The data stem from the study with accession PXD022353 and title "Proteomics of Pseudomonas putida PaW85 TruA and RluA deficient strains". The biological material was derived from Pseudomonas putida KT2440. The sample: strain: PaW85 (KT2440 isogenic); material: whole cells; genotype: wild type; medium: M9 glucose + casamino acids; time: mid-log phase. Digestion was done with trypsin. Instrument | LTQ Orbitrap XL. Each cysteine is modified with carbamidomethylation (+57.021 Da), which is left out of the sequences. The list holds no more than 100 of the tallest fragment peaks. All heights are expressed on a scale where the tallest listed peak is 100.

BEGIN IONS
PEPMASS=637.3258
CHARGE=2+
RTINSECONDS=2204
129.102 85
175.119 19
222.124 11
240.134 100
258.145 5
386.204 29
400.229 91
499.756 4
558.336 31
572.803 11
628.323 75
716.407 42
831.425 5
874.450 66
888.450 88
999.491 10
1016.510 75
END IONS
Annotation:
175.12: y1
558.34: y6
716.41: y8
831.43: y9
888.45: y10
1016.51: y11
572.80: y12²⁺
258.15: b2
386.20: b3
999.49: y11-NH3
499.76: y11-H2O²⁺
240.13: b2-H2O
628.32: p-H2O²⁺
Sequence: EKQGDSAGAALAR [99%]
Elemental formula: C51H88N18O20
Calculated monoisotopic mass: 1272.6422 Da
Precursor mass error: -4.1 ppm
Intensity explained: 66%
Bonds covered: 7 of 12
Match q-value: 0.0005
From protein: Uncharacterized protein (PP_4682, Q88DY6)